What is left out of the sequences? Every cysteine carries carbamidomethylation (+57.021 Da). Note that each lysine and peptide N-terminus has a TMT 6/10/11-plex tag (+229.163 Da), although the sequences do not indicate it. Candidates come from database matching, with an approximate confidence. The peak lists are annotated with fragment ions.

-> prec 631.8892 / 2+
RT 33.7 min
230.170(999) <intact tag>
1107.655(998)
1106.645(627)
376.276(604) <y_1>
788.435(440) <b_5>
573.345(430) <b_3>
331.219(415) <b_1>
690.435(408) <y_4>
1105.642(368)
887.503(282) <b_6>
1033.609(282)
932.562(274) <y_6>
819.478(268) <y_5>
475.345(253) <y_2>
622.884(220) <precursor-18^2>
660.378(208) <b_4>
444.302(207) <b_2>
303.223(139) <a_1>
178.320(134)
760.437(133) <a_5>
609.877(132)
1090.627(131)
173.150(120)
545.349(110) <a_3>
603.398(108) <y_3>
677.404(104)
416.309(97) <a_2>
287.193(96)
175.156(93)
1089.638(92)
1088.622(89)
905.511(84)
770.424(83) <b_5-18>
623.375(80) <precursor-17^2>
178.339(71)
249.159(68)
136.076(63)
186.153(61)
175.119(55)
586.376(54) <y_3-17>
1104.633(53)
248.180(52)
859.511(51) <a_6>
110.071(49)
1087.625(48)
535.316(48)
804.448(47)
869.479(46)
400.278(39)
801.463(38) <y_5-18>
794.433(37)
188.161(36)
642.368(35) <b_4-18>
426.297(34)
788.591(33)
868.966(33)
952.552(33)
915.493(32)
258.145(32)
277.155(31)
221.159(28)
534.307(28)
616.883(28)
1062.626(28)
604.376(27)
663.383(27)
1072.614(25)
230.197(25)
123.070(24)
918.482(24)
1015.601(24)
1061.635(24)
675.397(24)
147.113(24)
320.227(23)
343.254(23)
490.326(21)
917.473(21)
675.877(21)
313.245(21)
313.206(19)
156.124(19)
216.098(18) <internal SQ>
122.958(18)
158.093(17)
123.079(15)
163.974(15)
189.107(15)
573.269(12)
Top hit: TLESQVK
ID confidence: secure
Modified residues: only the fixed ones; Calculated monoisotopic mass: 1261.7647 Da; Mass error: -0.7 ppm; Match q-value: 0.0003; Residues the ladder does not order: none

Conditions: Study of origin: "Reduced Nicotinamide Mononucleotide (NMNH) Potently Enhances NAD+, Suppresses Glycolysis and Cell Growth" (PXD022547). The sample derives from Homo sapiens. Conditions of this sample: material: cultured cells. The digest was prepared with trypsin. Instrument and fragmentation method: Orbitrap Fusion Lumos, HCD.